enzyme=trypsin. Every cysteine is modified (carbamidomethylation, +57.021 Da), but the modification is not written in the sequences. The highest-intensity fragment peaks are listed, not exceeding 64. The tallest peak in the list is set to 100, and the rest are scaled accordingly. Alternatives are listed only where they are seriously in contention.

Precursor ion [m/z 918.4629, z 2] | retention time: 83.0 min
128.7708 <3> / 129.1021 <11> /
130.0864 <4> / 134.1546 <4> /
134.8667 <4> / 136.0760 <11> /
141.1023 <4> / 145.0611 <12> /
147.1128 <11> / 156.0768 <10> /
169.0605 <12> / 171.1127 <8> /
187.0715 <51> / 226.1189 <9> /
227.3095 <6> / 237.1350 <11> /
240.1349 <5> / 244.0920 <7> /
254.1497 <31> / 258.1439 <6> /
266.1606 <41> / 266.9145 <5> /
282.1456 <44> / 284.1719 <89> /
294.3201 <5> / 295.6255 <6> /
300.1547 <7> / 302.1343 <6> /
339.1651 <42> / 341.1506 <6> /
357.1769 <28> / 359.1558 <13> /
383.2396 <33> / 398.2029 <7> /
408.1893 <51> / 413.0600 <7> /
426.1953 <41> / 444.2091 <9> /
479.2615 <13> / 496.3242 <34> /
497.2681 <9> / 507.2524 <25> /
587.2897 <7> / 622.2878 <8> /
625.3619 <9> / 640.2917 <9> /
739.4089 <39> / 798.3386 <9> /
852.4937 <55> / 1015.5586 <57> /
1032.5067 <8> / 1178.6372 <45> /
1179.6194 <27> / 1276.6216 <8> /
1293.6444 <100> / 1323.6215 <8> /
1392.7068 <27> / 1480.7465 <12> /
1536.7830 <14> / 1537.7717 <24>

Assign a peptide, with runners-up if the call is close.
EGLGSVDYYINELVHK
Posterior probability: 0.99

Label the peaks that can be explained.
1293.6444 (y10), 284.1719 (y2), 1015.5586 (y8), 852.4937 (y7), 187.0715 (b2), 282.1456 (b3-H2O), 339.1651 (b4-H2O), 426.1953 (b5-H2O), 266.1606 (y2-H2O), 739.4089 (y6), 496.3242 (y4), 383.2396 (y3), 357.1769 (b4), 1392.7068 (y11), 1536.7830 (y13), 479.2615 (internal ELVH), 359.1558 (internal GSVD), 169.0605 (b2-H2O), 145.0611 (internal GS), 136.0760 (Imm-Y), 147.1128 (y1), 129.1021 (y1-H2O), 237.1350 (internal VH), 625.3619 (y5), 640.2917 (b7-H2O), 444.2091 (b5), 171.1127 (internal GL), 1276.6216 (y10-NH3), 244.0920 (internal NE), 300.1547 (b3), 302.1343 (internal SVD), 258.1439 (internal LGS), 240.1349 (internal LGS-H2O), 130.0864 (y1-NH3)